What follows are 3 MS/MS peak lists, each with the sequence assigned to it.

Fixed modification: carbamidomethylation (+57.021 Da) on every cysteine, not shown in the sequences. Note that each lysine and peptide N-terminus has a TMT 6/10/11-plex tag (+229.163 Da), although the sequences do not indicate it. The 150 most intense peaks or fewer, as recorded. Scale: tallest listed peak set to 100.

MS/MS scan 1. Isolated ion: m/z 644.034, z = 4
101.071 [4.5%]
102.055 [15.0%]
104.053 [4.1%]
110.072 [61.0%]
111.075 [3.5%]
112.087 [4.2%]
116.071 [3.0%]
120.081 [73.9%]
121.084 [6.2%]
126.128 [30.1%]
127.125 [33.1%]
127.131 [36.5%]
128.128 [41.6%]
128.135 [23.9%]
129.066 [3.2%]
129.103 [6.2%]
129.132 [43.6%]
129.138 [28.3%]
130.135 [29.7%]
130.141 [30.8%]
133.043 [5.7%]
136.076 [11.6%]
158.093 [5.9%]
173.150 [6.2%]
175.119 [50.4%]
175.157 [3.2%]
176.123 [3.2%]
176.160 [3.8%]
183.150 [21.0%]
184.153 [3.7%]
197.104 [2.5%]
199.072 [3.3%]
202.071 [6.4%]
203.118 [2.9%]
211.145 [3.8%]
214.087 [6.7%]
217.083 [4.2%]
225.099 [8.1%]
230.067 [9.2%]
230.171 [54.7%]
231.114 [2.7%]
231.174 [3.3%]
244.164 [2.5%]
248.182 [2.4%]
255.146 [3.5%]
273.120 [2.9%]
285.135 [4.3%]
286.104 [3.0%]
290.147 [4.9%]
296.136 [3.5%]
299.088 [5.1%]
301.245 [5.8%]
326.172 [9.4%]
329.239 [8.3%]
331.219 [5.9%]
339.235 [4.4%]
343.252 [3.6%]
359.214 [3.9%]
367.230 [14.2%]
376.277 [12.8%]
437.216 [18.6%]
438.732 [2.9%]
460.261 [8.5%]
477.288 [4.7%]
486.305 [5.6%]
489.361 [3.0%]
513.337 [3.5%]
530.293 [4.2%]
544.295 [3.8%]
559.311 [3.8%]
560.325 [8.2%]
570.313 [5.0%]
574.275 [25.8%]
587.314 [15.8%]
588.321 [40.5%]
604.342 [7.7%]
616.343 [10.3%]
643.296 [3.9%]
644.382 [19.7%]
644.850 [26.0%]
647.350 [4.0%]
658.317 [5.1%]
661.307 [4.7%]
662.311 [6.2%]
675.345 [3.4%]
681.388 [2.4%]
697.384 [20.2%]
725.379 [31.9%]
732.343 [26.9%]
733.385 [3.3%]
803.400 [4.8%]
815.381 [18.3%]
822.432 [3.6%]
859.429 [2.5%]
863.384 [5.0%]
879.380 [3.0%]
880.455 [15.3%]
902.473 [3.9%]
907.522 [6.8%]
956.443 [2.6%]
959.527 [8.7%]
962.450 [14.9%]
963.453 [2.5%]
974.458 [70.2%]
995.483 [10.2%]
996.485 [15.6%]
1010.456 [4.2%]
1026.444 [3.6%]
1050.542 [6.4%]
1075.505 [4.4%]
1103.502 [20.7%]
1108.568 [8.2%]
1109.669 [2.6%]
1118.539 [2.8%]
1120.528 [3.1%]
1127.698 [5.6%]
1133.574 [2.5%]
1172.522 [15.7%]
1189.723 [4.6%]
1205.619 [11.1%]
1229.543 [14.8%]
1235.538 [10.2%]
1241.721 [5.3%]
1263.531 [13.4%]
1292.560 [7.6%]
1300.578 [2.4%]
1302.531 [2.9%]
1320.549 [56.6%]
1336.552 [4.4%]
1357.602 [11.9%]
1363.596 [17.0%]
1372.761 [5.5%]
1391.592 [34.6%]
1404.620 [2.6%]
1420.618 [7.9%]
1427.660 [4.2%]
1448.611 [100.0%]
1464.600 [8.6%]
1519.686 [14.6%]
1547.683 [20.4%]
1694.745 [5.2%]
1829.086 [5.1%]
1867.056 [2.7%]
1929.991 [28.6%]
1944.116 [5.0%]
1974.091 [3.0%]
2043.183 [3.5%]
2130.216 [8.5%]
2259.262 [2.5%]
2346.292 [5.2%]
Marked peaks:
ion	m/z
y1 +R	175.119
y2 +D	290.147
y3 +F	437.216
y4 +H	574.275
y5 +S	661.307
y6 +A	732.343
y7 +M[+15.9949]	879.380
y8 +F	1026.444
b3 +REC	675.345
b5 +PS	859.429
b6 +D	974.458
b7 +E	1103.502
b8 +C	1263.531
b9 +G	1320.549
b10 +A	1391.592
b11 +G	1448.611
b12 +V	1547.683
b13 +F	1694.745
y1-NH3	158.093
y2-NH3	273.120
y7-CH4SO	815.381
y8-CH4SO	962.450
y10-CH4SO	1118.539
b3-NH3	658.317
b6-H2O	956.443
b9-H2O	1302.531
a3	647.350
a7	1075.505
a8	1235.538
a9	1292.560
a10	1363.596
a11	1420.618
a12	1519.686
internal GA-CO	101.071
internal GA	129.066
internal SH-CO	197.104
internal SH	225.099
internal HF	285.135
internal ASH	296.136
E immonium	102.055
M immonium	104.053
H immonium	110.072
R-NH3 immonium	112.087
F immonium	120.081
C(cam) immonium	133.043
intact tag	230.171
tag reporter	126.128
tag reporter	127.125
tag reporter	127.131
tag reporter	128.128
tag reporter	128.135
tag reporter	129.132
tag reporter	129.138
tag reporter	130.135
tag reporter	130.141
H immonium iso1	111.075
F immonium iso1	121.084
y1 iso1	176.123
intact tag iso1	231.174
y8-CH4SO iso1	963.453
Interpretation: RECPSDECGAGVFM[+15.9949]ASHFDR [firm]
Cleavages seen: 16 of 19
Order taken from the database: R1-C3, P4-S5

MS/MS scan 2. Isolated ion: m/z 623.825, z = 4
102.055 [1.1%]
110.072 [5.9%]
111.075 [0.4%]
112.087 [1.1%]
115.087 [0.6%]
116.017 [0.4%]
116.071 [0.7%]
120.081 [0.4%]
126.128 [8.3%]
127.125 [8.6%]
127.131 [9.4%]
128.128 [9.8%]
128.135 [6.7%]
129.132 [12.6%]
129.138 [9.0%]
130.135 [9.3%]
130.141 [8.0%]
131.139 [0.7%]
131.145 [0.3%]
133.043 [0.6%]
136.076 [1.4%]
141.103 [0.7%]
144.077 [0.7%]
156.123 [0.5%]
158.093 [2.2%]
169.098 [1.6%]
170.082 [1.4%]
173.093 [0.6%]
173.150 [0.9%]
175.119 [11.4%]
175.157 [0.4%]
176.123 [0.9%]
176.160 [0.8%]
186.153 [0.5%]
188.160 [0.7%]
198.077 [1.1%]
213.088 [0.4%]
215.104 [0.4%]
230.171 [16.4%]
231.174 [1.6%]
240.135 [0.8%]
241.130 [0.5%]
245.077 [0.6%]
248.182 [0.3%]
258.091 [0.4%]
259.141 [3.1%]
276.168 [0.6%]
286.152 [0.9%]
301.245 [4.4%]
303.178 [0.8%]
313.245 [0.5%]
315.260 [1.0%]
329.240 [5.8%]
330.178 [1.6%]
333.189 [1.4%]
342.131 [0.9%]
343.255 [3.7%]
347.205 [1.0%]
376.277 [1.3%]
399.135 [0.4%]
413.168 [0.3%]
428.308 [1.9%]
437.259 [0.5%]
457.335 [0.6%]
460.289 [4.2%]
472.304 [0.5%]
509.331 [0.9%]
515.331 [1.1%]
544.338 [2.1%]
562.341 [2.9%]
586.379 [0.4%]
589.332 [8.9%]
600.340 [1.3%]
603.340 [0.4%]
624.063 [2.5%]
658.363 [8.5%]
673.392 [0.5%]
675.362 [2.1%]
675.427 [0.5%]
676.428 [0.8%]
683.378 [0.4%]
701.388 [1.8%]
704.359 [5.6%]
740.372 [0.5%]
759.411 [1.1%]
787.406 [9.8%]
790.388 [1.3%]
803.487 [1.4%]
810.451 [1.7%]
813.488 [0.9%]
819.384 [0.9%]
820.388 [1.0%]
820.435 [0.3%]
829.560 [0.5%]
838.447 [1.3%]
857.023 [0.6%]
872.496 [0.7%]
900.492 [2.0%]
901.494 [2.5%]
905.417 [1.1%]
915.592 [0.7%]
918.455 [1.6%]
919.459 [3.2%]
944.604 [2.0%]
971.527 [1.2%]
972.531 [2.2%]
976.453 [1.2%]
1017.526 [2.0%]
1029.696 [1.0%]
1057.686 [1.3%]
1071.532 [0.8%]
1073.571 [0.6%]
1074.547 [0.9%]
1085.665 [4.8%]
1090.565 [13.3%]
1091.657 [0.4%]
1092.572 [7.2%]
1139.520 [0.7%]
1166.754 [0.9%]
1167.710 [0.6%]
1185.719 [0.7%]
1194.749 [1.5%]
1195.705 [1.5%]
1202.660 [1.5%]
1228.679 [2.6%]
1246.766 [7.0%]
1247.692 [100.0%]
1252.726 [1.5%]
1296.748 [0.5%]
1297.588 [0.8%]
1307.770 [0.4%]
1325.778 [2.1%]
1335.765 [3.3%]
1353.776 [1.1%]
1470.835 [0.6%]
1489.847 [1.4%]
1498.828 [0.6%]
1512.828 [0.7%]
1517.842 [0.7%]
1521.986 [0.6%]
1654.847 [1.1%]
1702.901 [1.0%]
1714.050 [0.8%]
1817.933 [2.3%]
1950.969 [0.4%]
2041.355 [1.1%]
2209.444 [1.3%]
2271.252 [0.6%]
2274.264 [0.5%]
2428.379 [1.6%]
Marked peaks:
ion	m/z
y1 +R	175.119
y2 +Q	303.178
y4 +LV	515.331
y5 +C	675.362
y6 +D	790.388
y7 +D	905.417
y8 +A	976.453
y9 +Y	1139.520
y11 +GT	1297.588
y12 +K	1654.847
b1 +L	343.255
b3 +PC	600.340
b4 +T	701.388
b5 +H	838.447
b6 +K	1195.705
b7 +G	1252.726
b8 +T	1353.776
b11 +YAD	1702.901
b12 +D	1817.933
y1-NH3	158.093
y2-NH3	286.152
b4-H2O	683.378
b5-H2O	820.435
b8-H2O	1335.765
b9-H2O	1498.828
a1	315.260
a4	673.392
a5	810.451
a6	1167.710
a8	1325.778
H immonium	110.072
R-NH3 immonium	112.087
C(cam) immonium	133.043
Y immonium	136.076
intact tag	230.171
tag reporter	126.128
tag reporter	127.125
tag reporter	127.131
tag reporter	128.128
tag reporter	128.135
tag reporter	129.132
tag reporter	129.138
tag reporter	130.135
tag reporter	130.141
tag reporter	131.139
tag reporter	131.145
H immonium iso1	111.075
y1 iso1	176.123
intact tag iso1	231.174
Interpretation: LPCTHKGTYADDCLVQR [firm]
Cleavages seen: 14 of 16
Order taken from the database: P2-C3, L14-V15

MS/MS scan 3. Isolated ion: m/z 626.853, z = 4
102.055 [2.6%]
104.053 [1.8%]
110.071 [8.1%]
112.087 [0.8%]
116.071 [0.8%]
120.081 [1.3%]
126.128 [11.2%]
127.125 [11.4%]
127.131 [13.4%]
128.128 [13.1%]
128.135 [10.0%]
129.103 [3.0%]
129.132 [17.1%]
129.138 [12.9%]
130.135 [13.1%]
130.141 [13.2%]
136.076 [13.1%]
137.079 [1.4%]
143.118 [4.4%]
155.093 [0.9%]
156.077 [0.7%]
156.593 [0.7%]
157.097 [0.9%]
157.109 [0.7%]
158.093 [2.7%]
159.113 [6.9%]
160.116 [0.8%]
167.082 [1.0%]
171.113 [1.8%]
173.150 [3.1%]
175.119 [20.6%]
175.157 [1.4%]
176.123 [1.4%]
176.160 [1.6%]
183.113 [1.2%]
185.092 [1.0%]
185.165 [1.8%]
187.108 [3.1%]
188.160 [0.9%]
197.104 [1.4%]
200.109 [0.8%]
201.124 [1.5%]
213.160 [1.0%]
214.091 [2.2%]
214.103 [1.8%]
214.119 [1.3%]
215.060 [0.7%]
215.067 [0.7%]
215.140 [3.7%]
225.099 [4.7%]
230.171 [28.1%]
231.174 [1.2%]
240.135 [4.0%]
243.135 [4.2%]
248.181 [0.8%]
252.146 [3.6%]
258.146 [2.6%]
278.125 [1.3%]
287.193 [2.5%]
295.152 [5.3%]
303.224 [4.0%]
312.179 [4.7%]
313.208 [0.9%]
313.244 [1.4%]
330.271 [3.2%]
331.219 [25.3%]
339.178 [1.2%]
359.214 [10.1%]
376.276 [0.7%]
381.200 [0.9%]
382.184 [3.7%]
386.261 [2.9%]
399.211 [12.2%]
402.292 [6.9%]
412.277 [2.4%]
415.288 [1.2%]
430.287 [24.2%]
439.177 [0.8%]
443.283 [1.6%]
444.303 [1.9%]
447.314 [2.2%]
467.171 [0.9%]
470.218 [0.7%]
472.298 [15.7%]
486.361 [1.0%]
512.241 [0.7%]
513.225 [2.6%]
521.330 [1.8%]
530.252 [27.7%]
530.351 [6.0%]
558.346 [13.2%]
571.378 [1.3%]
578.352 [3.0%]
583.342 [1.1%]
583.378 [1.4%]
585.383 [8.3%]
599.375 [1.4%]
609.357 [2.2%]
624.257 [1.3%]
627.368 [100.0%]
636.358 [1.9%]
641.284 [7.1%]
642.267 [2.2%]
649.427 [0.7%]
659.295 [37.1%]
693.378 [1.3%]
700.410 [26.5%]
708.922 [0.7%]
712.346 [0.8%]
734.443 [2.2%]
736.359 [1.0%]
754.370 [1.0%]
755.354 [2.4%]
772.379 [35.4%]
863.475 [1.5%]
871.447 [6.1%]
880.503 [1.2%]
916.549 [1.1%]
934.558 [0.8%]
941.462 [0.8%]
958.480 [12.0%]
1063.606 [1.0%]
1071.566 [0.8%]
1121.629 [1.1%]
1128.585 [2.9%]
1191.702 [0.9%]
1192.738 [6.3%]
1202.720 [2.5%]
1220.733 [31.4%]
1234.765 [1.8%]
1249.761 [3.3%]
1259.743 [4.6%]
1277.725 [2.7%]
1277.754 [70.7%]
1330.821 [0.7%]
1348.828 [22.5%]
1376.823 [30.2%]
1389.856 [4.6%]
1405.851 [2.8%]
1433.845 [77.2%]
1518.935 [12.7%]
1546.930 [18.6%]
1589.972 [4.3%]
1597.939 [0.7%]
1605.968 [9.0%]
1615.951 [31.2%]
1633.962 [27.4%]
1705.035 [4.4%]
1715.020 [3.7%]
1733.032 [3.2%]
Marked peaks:
ion	m/z
y1 +R	175.119
y2 +H	312.179
y2²⁺	156.593
y3 +S	399.211
y3²⁺	200.109
y4 +M	530.252
y5 +E	659.295
y6 +L	772.379
y7 +V	871.447
y8 +S	958.480
y9 +I	1071.566
y10 +G	1128.585
b1 +E	359.214
b2 +L	472.298
b3 +L	585.383
b4 +D	700.410
b5 +Y	863.475
b6 +K	1220.733
b7 +G	1277.754
b8 +V	1376.823
b9 +G	1433.845
b10 +I	1546.930
b11 +S	1633.962
b12 +V	1733.032
y1-H2O	157.109
y1-NH3	158.093
y2-NH3	295.152
y3-H2O	381.200
y3-NH3	382.184
y4-H2O	512.241
y4-NH3	513.225
y5-H2O	641.284
y5-NH3	642.267
y6-H2O	754.370
y6-NH3	755.354
y8-NH3	941.462
b6-H2O	1202.720
b7-H2O	1259.743
b11-H2O	1615.951
b12-H2O	1715.020
a1	331.219
a2	444.303
a6	1192.738
a7	1249.761
a8	1348.828
a9	1405.851
a10	1518.935
a11	1605.968
a12	1705.035
internal GV-CO	129.103
internal GI-CO	143.118
internal GV	157.097
internal SV-CO	159.113
internal GI	171.113
internal IS-H2O	183.113
internal VL-CO	185.165
internal SV	187.108
internal SH-CO	197.104
internal IS	201.124
internal VL	213.160
internal GVG	214.119
internal LE-CO	215.140
internal SH	225.099
internal GIS-H2O	240.135
internal LE	243.135
internal GIS	258.146
internal KG	415.288
internal YK	521.330
internal KGVG	571.378
internal YKG	578.352
internal DYK	636.358
internal DYKG	693.378
E immonium	102.055
M immonium	104.053
H immonium	110.071
R-NH3 immonium	112.087
Y immonium	136.076
intact tag	230.171
tag reporter	126.128
tag reporter	127.125
tag reporter	127.131
tag reporter	128.128
tag reporter	128.135
tag reporter	129.132
tag reporter	129.138
tag reporter	130.135
tag reporter	130.141
Y immonium iso1	137.079
internal SV-CO iso1	160.116
y1 iso1	176.123
intact tag iso1	231.174
Interpretation: ELLDYKGVGISVLEMSHR [firm]
Cleavages seen: 17 of 17
Order taken from the database: none

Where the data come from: Species sampled: Homo sapiens. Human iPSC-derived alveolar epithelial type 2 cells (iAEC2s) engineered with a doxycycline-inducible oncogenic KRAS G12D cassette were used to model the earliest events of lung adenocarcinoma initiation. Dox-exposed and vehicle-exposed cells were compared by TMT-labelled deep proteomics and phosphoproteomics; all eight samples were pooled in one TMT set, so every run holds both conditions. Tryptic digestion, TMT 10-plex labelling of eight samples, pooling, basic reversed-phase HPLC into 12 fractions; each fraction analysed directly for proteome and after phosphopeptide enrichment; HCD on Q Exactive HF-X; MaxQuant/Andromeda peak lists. Digestion enzyme: trypsin. The measurements were made on Q Exactive HF-X. Peaks come from MaxQuant's processed lists, in which most multiply charged fragments are given as 1+.